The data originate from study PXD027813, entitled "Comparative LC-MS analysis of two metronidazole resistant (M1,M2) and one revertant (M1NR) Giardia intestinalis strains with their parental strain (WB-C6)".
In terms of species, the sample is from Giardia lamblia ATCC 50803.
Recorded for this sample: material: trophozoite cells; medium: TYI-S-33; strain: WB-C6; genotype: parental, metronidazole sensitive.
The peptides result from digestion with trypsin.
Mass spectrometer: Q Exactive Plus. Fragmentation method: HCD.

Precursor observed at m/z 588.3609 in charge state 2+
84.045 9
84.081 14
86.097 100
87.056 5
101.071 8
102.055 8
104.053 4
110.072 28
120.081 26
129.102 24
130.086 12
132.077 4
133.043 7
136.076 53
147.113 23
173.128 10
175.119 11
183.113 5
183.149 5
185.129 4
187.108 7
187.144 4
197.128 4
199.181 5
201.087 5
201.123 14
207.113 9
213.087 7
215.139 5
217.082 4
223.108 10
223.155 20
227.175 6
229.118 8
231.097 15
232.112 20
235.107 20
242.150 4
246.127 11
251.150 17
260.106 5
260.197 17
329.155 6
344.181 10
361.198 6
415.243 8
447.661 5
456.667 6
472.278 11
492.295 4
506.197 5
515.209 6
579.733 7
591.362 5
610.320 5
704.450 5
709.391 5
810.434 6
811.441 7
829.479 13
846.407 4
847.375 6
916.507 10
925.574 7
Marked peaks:
- 147.113: y1
- 260.197: y2
- 472.278: y4
- 925.574: y8
- 251.150: b2
- 492.295: b4
- 591.362: b5
- 704.450: b6
- 129.102: y1-18
- 130.086: y1-17
- 361.198: b3-18
- 223.155: a2
- 84.045: immonium Q-17
- 84.081: immonium K-17
- 86.097: immonium L/I
- 101.071: immonium Q
- 110.072: immonium H
ID: HIQIVLPDLK
Chance of being right: 99%
Molecular formula: C55H94N14O14; Calculated monoisotopic mass: 1174.7074 Da; Intensity explained: 43%; Cleavages seen: 6 of 9; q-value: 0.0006; Species: Giardia intestinalis; Neutral mass: 1174.707 Da; Order not shown by the fragments: H1-I2, Q3-I4, P7-D8